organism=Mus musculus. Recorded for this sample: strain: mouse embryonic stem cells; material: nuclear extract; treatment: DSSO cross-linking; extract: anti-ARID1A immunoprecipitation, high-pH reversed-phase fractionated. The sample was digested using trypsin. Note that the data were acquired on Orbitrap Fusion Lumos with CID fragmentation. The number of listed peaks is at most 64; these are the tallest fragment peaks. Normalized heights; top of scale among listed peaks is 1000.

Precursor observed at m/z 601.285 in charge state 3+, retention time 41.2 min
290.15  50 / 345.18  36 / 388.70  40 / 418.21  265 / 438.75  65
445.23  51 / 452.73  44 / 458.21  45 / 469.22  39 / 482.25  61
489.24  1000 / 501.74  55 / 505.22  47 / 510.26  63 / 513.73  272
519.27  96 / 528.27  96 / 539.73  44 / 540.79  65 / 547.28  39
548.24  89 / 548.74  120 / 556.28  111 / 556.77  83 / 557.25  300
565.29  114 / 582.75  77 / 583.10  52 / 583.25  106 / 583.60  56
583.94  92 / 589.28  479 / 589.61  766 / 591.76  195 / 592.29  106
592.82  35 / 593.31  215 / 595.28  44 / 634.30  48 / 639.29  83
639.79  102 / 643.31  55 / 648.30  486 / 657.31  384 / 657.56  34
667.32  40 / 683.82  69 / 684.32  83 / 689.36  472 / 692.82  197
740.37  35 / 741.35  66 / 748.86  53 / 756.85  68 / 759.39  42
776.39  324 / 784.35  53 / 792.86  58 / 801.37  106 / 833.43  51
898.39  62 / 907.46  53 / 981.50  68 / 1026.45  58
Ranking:
#1 SIMHPSMNQSSIAQDR, 99%
Modifications: none
Chemical formula: C72H120N24O26S2
Explained intensity: 58%
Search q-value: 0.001
Source protein: AT-rich interactive domain-containing protein 1A (Arid1a, A2BH40)
Position in protein: 736-751
Species: Mus musculus
Observed mass: 1800.833 Da
Cleavage: one end was not made by the enzyme
Stretches of unproven order: S1-I2, M3-H4, P5-M7, S11-I12, D15-R16
Peak annotations: y2 = 290.15, y6++ = 345.18, y7++ = 388.70, y3 = 418.21, y8++ = 452.73, b4 = 469.22, y4 = 489.24, b9-NH3++ = 505.22, b9++ = 513.73, b10-H2O++ = 548.24, b10-NH3++ = 548.74, b10++ = 557.25, b11-H2O++ = 591.76, parent-H2O+++ = 595.28, b12-H2O++ = 648.30, b12++ = 657.31, y12++ = 667.32, b13-H2O++ = 683.82, b13-H2O++ isotope = 684.32, y6 = 689.36, b13++ = 692.82, b14++ = 756.85, y7 = 776.39, b7 = 784.35, y14-NH3++ = 792.86, y14++ = 801.37, b8 = 898.39, b9 = 1026.45